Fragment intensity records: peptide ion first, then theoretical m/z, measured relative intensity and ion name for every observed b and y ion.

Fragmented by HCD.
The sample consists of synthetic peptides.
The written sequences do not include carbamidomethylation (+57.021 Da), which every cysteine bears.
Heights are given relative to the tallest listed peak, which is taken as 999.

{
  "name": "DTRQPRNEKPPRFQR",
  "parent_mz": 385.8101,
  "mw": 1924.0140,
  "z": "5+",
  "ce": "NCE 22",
  "mz": [267.489, 352.204, 375.863, 400.730, 408.214, 434.723, 499.244, 563.292],
  "intensity": [158, 210, 53, 999, 53, 79, 210, 105],
  "assignment": ["y6^3", "y5^2", "b9^3", "y6^2", "b10^3", "b7^2", "b8^2", "b9^2"]
}

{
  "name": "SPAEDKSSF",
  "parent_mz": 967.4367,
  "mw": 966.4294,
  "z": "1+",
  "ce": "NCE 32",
  "mz": [185.092, 256.129, 385.172, 468.245, 500.199, 583.272, 628.294, 712.315, 715.326, 802.358, 880.405],
  "intensity": [330, 529, 569, 519, 999, 280, 719, 190, 609, 230, 160],
  "assignment": ["b2", "b3", "b4", "y4", "b5", "y5", "b6", "y6", "b7", "b8", "y8"]
}

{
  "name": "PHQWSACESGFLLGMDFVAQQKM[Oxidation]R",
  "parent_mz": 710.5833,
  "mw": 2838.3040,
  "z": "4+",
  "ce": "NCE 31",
  "mz": [175.119, 235.119, 322.154, 354.167, 363.178, 389.205, 434.182, 438.740, 450.249, 498.703, 512.274, 542.219, 549.257, 569.787, 570.730, 578.308, 636.289, 644.264, 663.818, 700.806, 706.366, 707.326, 720.360, 776.902, 777.404, 850.437, 867.357, 876.472, 878.947, 922.463, 986.985, 996.399, 1023.540, 1067.000, 1138.567, 1140.453, 1287.521, 1326.629, 1400.605, 1439.713],
  "intensity": [120, 300, 70, 40, 220, 30, 40, 40, 90, 90, 120, 80, 140, 140, 110, 130, 140, 100, 999, 40, 180, 340, 809, 410, 789, 70, 140, 170, 140, 180, 60, 120, 100, 40, 110, 250, 160, 170, 40, 50],
  "assignment": ["y1", "b2", "y2", "b6^2", "b3", "y6^2", "b7^2", "y7^2", "y3", "b8^2", "y8^2", "b9^2", "b4", "y9^2", "b10^2", "y4", "b5", "b11^2", "y11^2", "b12^2", "y5", "b6", "y12^2", "y13^2", "y6", "y14^2", "b7", "y7", "y15^2", "y16^2", "y17^2", "b8", "y8", "y18^2", "y9", "b10", "b11", "y11", "b12", "y12"]
}

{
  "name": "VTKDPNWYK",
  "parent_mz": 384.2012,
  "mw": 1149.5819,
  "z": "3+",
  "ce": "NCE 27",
  "mz": [147.113, 201.123, 222.626, 310.176, 328.174, 354.179, 444.245, 475.740, 496.255, 526.264, 541.298, 610.298, 655.341, 707.351, 822.378, 950.473],
  "intensity": [160, 70, 10, 160, 10, 70, 110, 370, 180, 889, 20, 80, 40, 999, 829, 20],
  "assignment": ["y1", "b2", "b4^2", "y2", "b6^2", "y5^2", "b4", "y7^2", "y3", "y8^2", "b5", "y4", "b6", "y5", "y6", "y7"]
}

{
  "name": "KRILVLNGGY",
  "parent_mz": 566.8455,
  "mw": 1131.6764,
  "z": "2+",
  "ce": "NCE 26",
  "mz": [182.081, 239.103, 285.203, 296.124, 362.266, 398.287, 410.167, 419.287, 447.798, 476.309, 511.371, 523.251, 610.440, 622.320, 723.524, 837.567, 894.588, 951.610, 1004.589],
  "intensity": [999, 386, 125, 431, 45, 45, 284, 340, 272, 715, 386, 352, 874, 170, 931, 806, 409, 511, 91],
  "assignment": ["y1", "y2", "b2", "y3", "b6^2", "b3", "y4", "b7^2", "b8^2", "b9^2", "b4", "y5", "b5", "y6", "b6", "b7", "b8", "b9", "y9"]
}

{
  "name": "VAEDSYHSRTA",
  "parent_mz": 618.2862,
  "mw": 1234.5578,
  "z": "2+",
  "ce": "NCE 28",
  "mz": [171.113, 191.103, 286.151, 300.155, 347.204, 411.199, 415.182, 434.236, 468.712, 502.214, 523.239, 533.233, 568.752, 571.295, 573.762, 665.278, 734.358, 802.337, 821.390, 889.369, 936.417, 1045.470, 1065.460, 1136.497],
  "intensity": [430, 10, 20, 100, 110, 140, 140, 420, 250, 50, 250, 879, 999, 480, 250, 60, 220, 130, 290, 40, 320, 30, 380, 100],
  "assignment": ["b2", "y2", "y5^2", "b3", "y3", "y7^2", "b4", "y4", "y8^2", "b5", "b9^2", "y9^2", "y10^2", "y5", "b10^2", "b6", "y6", "b7", "y7", "b8", "y8", "b9", "y9", "y10"]
}

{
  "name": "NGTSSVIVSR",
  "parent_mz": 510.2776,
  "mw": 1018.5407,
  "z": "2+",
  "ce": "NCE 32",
  "mz": [172.072, 175.119, 262.151, 273.119, 361.219, 474.303, 573.372, 660.404, 747.436, 848.484, 905.505],
  "intensity": [180, 170, 160, 110, 300, 689, 370, 559, 999, 250, 110],
  "assignment": ["b2", "y1", "y2", "b3", "y3", "y4", "y5", "y6", "y7", "y8", "y9"]
}

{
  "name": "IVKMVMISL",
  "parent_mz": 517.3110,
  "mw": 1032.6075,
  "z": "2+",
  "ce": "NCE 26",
  "mz": [132.102, 213.160, 219.134, 332.218, 351.706, 408.248, 451.764, 463.258, 472.295, 571.364, 702.404, 815.488, 821.462, 902.520, 920.531],
  "intensity": [340, 110, 999, 70, 30, 30, 50, 50, 60, 130, 400, 450, 330, 170, 80],
  "assignment": ["y1", "b2", "y2", "y3", "b6^2", "b7^2", "b8^2", "y4", "b4", "b5", "b6", "b7", "y7", "b8", "y8"]
}

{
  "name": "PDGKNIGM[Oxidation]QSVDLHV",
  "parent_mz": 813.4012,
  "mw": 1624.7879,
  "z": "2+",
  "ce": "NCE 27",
  "mz": [255.145, 368.229, 398.203, 483.256, 512.246, 625.330, 629.790, 669.357, 707.361, 764.875, 797.415, 957.446, 1001.472, 1114.556, 1143.546, 1228.599, 1258.573, 1371.657],
  "intensity": [899, 699, 400, 300, 200, 599, 200, 200, 999, 200, 100, 100, 599, 200, 100, 300, 400, 300],
  "assignment": ["y2", "y3", "b4", "y4", "b5", "b6", "b12^2", "y6", "y13^2", "y14^2", "y7", "b9", "y9", "y10", "b11", "y11", "b12", "b13"]
}